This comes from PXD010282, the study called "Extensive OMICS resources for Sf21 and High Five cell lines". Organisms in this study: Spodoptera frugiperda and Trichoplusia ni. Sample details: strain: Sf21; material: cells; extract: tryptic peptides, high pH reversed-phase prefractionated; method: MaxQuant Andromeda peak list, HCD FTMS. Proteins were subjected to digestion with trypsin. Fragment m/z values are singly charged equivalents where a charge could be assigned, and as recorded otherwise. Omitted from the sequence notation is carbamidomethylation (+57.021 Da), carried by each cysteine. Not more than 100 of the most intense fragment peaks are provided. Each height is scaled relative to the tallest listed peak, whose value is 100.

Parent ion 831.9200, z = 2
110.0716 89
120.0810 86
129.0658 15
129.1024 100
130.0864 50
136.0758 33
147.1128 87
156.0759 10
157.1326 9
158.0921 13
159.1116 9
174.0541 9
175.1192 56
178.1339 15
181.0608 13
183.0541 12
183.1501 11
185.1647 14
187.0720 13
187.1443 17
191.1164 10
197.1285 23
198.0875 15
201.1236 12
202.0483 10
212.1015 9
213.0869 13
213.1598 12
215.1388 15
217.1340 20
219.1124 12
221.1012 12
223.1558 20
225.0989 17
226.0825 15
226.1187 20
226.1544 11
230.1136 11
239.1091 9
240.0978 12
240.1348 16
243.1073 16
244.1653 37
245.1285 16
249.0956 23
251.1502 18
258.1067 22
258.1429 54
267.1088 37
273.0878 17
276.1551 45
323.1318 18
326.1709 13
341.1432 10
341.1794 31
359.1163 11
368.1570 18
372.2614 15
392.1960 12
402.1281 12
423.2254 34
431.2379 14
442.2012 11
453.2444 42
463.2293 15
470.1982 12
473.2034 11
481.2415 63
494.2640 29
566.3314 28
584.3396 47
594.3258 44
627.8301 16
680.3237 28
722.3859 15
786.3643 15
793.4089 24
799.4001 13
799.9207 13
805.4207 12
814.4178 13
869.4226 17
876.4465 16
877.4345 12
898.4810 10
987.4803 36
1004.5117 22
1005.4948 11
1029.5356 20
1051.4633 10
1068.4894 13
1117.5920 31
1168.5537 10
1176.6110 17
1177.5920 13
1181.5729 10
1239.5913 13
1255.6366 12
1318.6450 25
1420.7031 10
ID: QNPFFMSQVPDKPK
Reliability: fairly high
Chemical formula: C76H115N19O21S
Calculated mass: 1661.8236 Da
Matched intensity: 29%
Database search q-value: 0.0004
Measured neutral mass: 1661.825 Da
Stretches of unproven order: Q1-N2, P3-F4, M6-V9, P10-D11
Peak labels: 147.1128 y1; 244.1653 y2; 372.2614 y3; 584.3396 y5; 1029.5356 y9; 1176.6110 y10; 1420.7031 y12; 243.1073 b2; 129.1024 y1-H2O; 130.0864 y1-NH3; 226.1544 y2-H2O; 566.3314 y5-H2O; 225.0989 b2-H2O; 226.0825 b2-NH3; 323.1318 b3-NH3; 470.1982 b4-NH3; 341.1794 int PDK; 392.1960 int PFF; 120.0810 immonium F
Likely co-fragmented peptide: LTEHIQM[Oxidation]LGEAFEK, 2+, precursor 831.41. Ions: 215.1388 b2; 276.1551 y2; 423.2254 y3; 481.2415 b4; 494.2640 y4; 594.3258 b5; 680.3237 y6; 722.3859 b6; 793.4089 y7; 869.4226 b7; 1318.6450 y11